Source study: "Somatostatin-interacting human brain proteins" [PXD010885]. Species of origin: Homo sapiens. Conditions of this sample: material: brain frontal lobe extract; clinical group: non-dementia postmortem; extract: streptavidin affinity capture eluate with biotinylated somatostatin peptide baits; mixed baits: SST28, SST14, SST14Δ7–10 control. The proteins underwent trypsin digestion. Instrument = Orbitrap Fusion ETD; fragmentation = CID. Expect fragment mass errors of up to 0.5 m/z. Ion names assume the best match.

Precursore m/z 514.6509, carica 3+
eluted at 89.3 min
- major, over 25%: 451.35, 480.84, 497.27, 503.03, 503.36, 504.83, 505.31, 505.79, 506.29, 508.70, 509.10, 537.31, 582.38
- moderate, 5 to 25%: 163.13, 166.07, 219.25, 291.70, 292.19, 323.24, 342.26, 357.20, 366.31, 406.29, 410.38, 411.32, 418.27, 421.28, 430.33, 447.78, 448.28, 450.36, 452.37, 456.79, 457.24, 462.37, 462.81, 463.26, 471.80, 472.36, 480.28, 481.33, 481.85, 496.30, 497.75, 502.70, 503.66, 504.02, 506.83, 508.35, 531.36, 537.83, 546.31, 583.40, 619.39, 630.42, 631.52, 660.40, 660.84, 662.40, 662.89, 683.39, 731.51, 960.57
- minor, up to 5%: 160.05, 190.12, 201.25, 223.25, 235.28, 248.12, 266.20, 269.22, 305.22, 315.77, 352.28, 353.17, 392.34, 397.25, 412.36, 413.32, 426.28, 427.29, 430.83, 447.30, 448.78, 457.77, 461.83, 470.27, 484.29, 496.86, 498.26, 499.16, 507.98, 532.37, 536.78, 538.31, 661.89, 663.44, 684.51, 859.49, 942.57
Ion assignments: 508.70 is precursor-H2O+++ | 451.35 is y1 | 506.29 is y6++ | 480.84 is b6++ | 582.38 is y2 | 503.36 is a2 | 537.31 is b7-H2O++ | 630.42 is b3 | 471.80 is b6-H2O++ | 683.39 is y3 | 456.79 is y5++ | 447.78 is y5-H2O++ | 366.31 is b4++ | 531.36 is b2 | 452.37 is y1 13C | 418.27 is b1 | 583.40 is y2 13C | 631.52 is b3 13C | 960.57 is b6 | 731.51 is b4 | 859.49 is b5 | 684.51 is y3 13C
Peptide call: (+304.21)-LIVTQTMK(+304.21), 0.99
Mods: an iTRAQ 8-plex tag on the N-terminus and an iTRAQ 8-plex tag on K8
Theoretical neutral mass: 1540.9472 Da
Error: -10.6 ppm
Matched intensity: 41%
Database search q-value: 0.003
Species: Bos taurus
Neutral mass: 1540.931 Da
Order taken from the database: none